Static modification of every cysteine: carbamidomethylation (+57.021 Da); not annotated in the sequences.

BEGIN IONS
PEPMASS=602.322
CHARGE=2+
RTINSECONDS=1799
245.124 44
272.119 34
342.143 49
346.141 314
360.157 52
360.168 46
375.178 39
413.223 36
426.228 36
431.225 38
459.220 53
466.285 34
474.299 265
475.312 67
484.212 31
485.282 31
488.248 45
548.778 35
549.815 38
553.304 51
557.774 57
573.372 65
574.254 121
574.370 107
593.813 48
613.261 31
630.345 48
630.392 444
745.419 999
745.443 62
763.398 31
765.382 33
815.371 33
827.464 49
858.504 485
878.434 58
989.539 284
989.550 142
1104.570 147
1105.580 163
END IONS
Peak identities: 474.299 y4, 573.372 y5, 630.392 y6, 745.419 y7, 858.504 y8, 989.550 y9, 1104.570 y10, 346.141 b3, 574.254 b5, 613.261 b6-H2O, 593.813 parent-NH3(2+), 360.157 internal DML, 1105.580 y10 13C
Best match: VDMLDGVTVVR
Confidence: 99%
Modified residues: none; Elemental formula: C51H90N14O17S; Share of listed intensity explained: 69%; Bonds covered: 7 of 10; From protein: 60S ribosomal protein L9-1 (LOC104248939, A0A1U7YNN3); Precursor neutral mass: 1202.629 Da; Order not fixed by the main ion series: T8-R11

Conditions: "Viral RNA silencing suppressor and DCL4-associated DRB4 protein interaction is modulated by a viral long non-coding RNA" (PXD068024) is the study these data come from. Organism of origin: Nicotiana benthamiana. Sample details: material: leaf; treatment: TurboID-EYFP-p14 (bait); extract: streptavidin enrichment of biotinylated proteins; dose: 200 µM biotin; time: 40 h post-infiltration plus 6 h biotin; method: timsTOF Pro 2, DDA. The protease here was trypsin.